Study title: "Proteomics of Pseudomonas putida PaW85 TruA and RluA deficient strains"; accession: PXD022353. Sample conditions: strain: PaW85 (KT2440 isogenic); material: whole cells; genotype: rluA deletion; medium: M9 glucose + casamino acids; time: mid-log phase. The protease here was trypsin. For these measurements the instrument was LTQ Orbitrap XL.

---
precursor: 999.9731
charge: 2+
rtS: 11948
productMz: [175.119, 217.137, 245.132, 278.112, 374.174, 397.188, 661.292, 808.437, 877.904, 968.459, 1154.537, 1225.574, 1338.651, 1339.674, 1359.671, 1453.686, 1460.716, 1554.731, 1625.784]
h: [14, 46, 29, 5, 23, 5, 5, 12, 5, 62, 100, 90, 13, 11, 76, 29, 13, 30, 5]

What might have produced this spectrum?
MLEATDLAWC[+57.0215]AAESFKR (99%)

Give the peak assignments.
1154.537 = y(9); 1225.574 = y(10); 968.459 = y(8); 217.137 = a(2); 1554.731 = y(13); 1453.686 = y(12); 245.132 = b(2); 374.174 = b(3); 175.119 = y(1); 1338.651 = y(11); 808.437 = y(7); 1625.784 = y(14); 877.904 = y(15)++

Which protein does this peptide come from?
Coenzyme A biosynthesis bifunctional protein CoaBC (dfp, Q88C96), residues 167 to 183.

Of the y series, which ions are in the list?
y1, y7, y8, y9, y10, y11, y12, y13, y14 and y15.

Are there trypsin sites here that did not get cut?
1, on the C-terminal side of K16.

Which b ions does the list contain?
b2 and b3.